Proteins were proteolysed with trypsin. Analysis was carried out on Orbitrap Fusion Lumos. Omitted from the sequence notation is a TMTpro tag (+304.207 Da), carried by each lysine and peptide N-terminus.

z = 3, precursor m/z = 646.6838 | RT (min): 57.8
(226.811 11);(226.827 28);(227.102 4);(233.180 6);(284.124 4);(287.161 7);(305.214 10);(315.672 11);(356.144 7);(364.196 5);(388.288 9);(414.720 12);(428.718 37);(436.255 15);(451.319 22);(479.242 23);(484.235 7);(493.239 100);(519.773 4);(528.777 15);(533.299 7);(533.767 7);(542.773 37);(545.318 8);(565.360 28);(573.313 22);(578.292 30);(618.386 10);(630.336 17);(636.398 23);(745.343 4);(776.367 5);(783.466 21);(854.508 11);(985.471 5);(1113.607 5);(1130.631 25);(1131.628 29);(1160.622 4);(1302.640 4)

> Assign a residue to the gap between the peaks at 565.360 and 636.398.
Gap 71.038: alanine (A), residue mass 71.037.

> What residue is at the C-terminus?
K (lysine).

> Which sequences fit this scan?
1. MHGPQ(deam)EVAFANK (99%)

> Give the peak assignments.
227.102 [internal PQ(deam)]; 284.124 [internal GPQ(deam)]; 287.161 [b2++]; 305.214 [cleaved tag]; 315.672 [b3++]; 356.144 [internal PQ(deam)E]; 364.196 [b4++]; 428.718 [b5++]; 436.255 [b1]; 451.319 [y1]; 484.235 [b6-H2O++]; 493.239 [b6++]; 533.299 [y7-NH3++]; 533.767 [b7-H2O++]; 542.773 [b7++]; 545.318 [a2]; 565.360 [y2]; 573.313 [b2]; 578.292 [b8++]; 618.386 [y3-H2O]; 630.336 [b3]; 636.398 [y3]; 783.466 [y4]; 854.508 [y5]; 985.471 [b6]; 1302.640 [b9]

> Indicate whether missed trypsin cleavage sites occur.
No, none.